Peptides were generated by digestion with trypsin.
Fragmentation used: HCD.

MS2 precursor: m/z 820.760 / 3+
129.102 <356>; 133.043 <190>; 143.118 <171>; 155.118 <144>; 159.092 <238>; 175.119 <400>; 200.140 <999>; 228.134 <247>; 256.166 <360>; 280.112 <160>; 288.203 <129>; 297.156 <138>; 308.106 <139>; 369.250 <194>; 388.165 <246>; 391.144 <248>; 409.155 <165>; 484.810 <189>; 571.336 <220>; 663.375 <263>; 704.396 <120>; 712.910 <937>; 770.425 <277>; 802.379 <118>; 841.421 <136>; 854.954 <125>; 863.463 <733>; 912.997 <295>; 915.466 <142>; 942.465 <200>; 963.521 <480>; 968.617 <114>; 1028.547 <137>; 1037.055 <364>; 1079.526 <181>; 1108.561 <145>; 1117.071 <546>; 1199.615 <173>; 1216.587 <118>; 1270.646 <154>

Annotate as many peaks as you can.
200.140 is a2, 712.910 is y12^2+, 863.463 is y14^2+, 1117.071 is y18^2+, 963.521 is y16^2+, 175.119 is y1, 1037.055 is y17^2+, 912.997 is y15^2+, 770.425 is y13^2+, 663.375 is y11^2+, 391.144 is int C(+57.02)FT-18, 228.134 is b2, 388.165 is b3, 159.092 is imm W, 571.336 is y4, 133.043 is imm C(cam), 484.810 is y7^2+, 409.155 is int C(+57.02)FT, 280.112 is int C(+57.02)F-28, 1108.561 is y18-17^2+, 308.106 is int C(+57.02)F, 1028.547 is y17-17^2+, 854.954 is y14-17^2+, 704.396 is y12-17^2+, 968.617 is y7

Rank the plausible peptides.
{"NIC(+57.02)FTVWDVGGQDKIRPLWR": "near certain, 98%"}

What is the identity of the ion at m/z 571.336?
Ion: y4. m/z: 571.336. Corresponds to the last 4 residues (PLWR), charge 1+.

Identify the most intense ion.
m/z 200.140 is assigned as a2, that is, the first 2 residues (NI), charge 1+, minus CO.

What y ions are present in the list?
y1, y4, y7, y11, y12, y13, y14, y15, y16, y17 and y18.

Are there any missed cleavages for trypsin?
1 left uncut: after K14.